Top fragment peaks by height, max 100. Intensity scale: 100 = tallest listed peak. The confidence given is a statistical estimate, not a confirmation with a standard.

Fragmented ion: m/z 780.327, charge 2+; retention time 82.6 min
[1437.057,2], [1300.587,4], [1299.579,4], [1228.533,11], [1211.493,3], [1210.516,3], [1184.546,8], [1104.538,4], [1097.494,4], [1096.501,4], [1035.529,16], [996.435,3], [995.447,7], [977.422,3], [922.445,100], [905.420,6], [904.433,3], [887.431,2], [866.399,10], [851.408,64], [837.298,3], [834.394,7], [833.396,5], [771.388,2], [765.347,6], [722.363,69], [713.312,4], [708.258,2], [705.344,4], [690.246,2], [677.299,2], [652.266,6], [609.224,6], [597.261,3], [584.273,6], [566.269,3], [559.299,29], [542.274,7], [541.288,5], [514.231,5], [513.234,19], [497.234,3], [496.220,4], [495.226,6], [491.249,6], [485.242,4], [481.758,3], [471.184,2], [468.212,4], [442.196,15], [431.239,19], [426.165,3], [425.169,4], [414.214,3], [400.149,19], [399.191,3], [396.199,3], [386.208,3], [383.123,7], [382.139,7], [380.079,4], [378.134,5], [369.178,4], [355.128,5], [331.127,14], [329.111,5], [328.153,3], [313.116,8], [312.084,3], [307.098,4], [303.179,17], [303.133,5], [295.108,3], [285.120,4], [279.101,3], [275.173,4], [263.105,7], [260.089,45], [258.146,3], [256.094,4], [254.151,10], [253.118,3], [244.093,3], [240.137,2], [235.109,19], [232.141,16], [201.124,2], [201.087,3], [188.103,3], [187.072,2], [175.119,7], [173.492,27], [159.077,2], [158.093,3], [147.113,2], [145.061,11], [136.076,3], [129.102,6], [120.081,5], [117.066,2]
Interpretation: DFSNTETLC[Carboxymethyl]SEQK
Reliability: highly likely
PTMs: carboxymethylation on C9
Molecular formula: C63H98N16O28S
Calculated mass: 1558.6457 Da
Matched intensity: 11%
Bonds covered: 10 of 12
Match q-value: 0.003
Measured neutral mass: 1558.639 Da
Residues whose order the peaks leave open: D1-F2, S10-E11
Peak annotations: Imm-F at 120.08, y1-H2O at 129.10, y1 at 147.11, a2 at 235.11, y2-NH3 at 258.15, b2 at 263.11, y2 at 275.17, y3-H2O at 386.21, y4 at 491.25, y10-NH3^2 at 597.26, y5 at 652.27, y6 at 765.35, y7 at 866.40, y8-H2O at 977.42, y8 at 995.45, y9 at 1096.50, y10 at 1210.52

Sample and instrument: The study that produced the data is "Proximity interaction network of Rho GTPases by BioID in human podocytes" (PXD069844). Species of origin: Homo sapiens. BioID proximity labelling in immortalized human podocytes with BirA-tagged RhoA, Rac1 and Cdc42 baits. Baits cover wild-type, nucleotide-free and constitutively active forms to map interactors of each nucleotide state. Sample details: material: immortalized podocytes, streptavidin pulldown; treatment: BioID bait Rac1; genotype: wild type. The peptides result from digestion with trypsin. Analysis was carried out on Orbitrap Fusion.